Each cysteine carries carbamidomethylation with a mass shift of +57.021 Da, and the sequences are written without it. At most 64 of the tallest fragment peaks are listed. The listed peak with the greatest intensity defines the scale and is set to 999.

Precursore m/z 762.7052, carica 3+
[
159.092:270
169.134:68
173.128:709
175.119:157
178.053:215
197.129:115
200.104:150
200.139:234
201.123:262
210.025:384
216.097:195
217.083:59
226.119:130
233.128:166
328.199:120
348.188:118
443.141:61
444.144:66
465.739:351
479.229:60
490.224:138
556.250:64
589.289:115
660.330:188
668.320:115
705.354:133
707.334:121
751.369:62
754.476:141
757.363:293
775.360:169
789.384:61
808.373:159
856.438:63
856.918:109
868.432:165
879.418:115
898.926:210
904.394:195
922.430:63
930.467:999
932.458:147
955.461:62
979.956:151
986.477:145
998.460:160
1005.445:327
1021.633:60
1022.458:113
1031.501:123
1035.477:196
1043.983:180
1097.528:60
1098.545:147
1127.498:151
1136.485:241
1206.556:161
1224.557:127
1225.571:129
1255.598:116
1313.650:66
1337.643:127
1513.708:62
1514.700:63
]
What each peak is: y3 +NSK = 348.19; y4 +M = 479.23; y6 +EV = 707.33; y8 +YQ = 998.46; y9 +E = 1127.50; y10 +K = 1255.60; y14++ = 856.92; y15++ +M = 922.43; y16++ +D = 979.96; y17++ +Q = 1043.98; b2 +AK = 200.14; b3 +Q = 328.20; b9 = 1031.50; y17-NH3++ = 1035.48; b5-H2O = 556.25
Matches:
1) AKQDMACLLKEYQEVMNSK | confident
Elemental formula: C96H160N26O32S3
Share of listed intensity explained: 18%
Bonds covered: 10 of 18
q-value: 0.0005
Measured neutral mass: 2285.094 Da
Order not fixed by the main ion series: A1-K2, A6-L9, Y12-Q13, E14-V15, N17-K19

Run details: Species: Homo sapiens. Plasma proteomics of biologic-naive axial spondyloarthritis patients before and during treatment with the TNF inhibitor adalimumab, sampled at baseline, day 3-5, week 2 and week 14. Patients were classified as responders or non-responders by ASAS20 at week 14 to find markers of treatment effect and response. Protein cleavage by trypsin. Instrument | Q Exactive HF.